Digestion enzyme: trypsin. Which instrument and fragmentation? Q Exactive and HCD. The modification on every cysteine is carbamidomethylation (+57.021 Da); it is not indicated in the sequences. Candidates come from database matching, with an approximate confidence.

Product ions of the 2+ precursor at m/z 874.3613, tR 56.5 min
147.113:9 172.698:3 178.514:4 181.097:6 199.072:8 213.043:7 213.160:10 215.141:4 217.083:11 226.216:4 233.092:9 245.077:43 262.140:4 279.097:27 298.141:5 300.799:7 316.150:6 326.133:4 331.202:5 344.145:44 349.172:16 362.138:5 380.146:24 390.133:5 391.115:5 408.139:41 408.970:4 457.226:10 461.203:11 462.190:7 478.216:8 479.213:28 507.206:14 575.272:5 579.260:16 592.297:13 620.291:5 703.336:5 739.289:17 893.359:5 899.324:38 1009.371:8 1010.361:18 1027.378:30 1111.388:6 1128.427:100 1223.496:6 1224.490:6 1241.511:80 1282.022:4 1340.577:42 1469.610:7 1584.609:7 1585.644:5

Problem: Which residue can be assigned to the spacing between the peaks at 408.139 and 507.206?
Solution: For a gap of 99.067, the match is valine (V), with residue mass 99.068.

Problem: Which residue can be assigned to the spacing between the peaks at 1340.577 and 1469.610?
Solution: Between the peaks lies a gap of 129.033, matching glutamate (E), for which the residue mass is 129.043.

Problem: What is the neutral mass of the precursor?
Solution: 1746.708 Da, calculated as (m/z − 1.00728) × 2.

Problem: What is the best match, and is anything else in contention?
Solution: YN(deam)EVLTQCCTESDK
Assignment confidence: strong, 95%

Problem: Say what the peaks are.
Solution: y1 at 147.113, internal ES-H2O at 199.072, internal VL at 213.160, internal LT at 215.141, internal ES at 217.083, internal N(deam)E at 245.077, y2 at 262.140, b2 at 279.097, internal N(deam)EV-H2O at 326.133, internal N(deam)EV at 344.145, y3 at 349.172, a3 at 380.146, b3-H2O at 390.133, b3-NH3 at 391.115, b3 at 408.139, internal N(deam)EVL at 457.226, y4 at 478.216, a4 at 479.213, b4 at 507.206, y5 at 579.260, a5 at 592.297, b5 at 620.291, b6-H2O at 703.336, y6 at 739.289, y7 at 899.324, y8-H2O at 1009.371, y8-NH3 at 1010.361, y8 at 1027.378, y9-NH3 at 1111.388, y9 at 1128.427, y10-H2O at 1223.496, y10-NH3 at 1224.490, y10 at 1241.511, y11 at 1340.577, y12 at 1469.610

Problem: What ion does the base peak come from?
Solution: It is y9 at m/z 1128.427: the last 9 residues (TQCCTESDK), charge 1+.